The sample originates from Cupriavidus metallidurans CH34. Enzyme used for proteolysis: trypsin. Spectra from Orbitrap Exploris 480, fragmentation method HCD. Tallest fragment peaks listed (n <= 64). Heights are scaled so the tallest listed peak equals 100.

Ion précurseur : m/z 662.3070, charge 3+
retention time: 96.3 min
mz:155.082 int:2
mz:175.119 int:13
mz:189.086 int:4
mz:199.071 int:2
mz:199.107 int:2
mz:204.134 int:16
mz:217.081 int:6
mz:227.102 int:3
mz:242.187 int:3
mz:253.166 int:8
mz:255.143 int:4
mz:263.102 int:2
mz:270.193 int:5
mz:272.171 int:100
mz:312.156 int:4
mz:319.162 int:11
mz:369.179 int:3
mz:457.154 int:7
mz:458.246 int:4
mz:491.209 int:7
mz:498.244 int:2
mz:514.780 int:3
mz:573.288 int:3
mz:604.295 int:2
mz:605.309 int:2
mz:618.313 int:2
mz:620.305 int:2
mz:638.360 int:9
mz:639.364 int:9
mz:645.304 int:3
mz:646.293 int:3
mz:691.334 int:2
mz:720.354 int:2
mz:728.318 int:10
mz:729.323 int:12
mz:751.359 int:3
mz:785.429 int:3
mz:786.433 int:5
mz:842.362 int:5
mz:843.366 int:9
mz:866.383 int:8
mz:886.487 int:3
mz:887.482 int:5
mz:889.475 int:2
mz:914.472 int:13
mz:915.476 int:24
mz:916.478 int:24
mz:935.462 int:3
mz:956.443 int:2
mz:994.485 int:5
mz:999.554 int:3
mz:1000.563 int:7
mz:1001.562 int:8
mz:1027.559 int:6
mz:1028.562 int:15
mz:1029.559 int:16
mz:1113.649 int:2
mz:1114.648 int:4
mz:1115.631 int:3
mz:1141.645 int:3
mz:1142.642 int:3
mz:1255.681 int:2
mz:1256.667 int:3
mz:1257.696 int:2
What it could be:
1) FMLHYNM[+15.9949]PPFATGETGR [65%]
2) FM[+15.9949]LHYNMPPFATGETGR [25%]
Localization is not certain.
Source protein: Polyribonucleotide nucleotidyltransferase (pnp, Q1LPW7)
Location: 378-394
Protein's organism: Cupriavidus metallidurans
Fragment assignments (best match): {"175.119": "y_1", "935.462": "y_9", "620.305": "y_6", "691.334": "y_7"}
Likely co-fragmented peptide: LRPGVDFELINPEDDPR (3+), giving b_2 270.193, y_2 272.171, b_6 638.360, y_6 728.318, b_7 785.429, y_7 842.362, b_8 914.472, b_9 1027.559